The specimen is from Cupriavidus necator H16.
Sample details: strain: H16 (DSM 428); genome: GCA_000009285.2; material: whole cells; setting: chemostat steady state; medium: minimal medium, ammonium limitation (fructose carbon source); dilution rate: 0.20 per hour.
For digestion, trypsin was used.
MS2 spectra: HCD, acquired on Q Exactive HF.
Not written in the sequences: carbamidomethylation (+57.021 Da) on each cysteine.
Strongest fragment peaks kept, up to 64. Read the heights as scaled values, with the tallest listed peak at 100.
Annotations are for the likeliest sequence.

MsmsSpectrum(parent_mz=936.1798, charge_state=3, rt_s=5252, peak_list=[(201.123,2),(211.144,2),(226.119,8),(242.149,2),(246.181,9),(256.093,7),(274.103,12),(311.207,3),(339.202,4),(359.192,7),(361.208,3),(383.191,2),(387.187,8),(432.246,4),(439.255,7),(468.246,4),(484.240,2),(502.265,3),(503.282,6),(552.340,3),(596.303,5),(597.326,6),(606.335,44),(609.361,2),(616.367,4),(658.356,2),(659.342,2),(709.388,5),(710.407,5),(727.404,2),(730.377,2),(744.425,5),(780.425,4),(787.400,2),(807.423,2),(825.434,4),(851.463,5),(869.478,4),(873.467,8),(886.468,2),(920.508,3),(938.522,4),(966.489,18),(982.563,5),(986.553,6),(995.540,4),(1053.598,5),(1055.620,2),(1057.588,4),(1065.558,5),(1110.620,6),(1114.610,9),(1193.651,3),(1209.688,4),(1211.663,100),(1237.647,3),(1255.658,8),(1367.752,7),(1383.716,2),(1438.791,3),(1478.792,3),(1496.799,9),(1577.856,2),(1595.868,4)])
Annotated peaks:
246.181 → y2
361.208 → y3
432.246 → y4
503.282 → y5
616.367 → y6
744.425 → y7
873.467 → y8
986.553 → y9
1057.588 → y10
1114.610 → y11
1211.663 → y12
606.335 → y12 2+
1367.752 → y14
1438.791 → y15
274.103 → b3
387.187 → b4
484.240 → b5
597.326 → b6
710.407 → b7
825.434 → b8
938.522 → b9
995.540 → b10
1255.658 → b12
1496.799 → b15
1595.868 → b16
727.404 → y7-NH3
1193.651 → y12-H2O
256.093 → b3-H2O
807.423 → b8-H2O
920.508 → b9-H2O
1237.647 → b12-H2O
1478.792 → b15-H2O
1577.856 → b16-H2O
359.192 → a4
211.144 → int. LP
226.119 → int. PGA
242.149 → int. QL
339.202 → int. PGAL
383.191 → int. DLGP
439.255 → int. DLPI
468.246 → int. PGALE
502.265 → int. PYLAG
552.340 → int. PILDL
596.303 → int. PGALEQ
609.361 → int. PILDLG
Match: GTDLPILDLGPYLAGVPGALEQLAADVK
Estimated confidence: 99%
Mods: none; Chemical formula: C128H208N30O40; Calculated mass: 2805.5164 Da; Precursor mass error: +0.4 ppm; Intensity explained: 81%; Bond coverage: 23 of 27; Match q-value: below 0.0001; Order not fixed by the main ion series: G1-D3, P11-Y12, V27-K28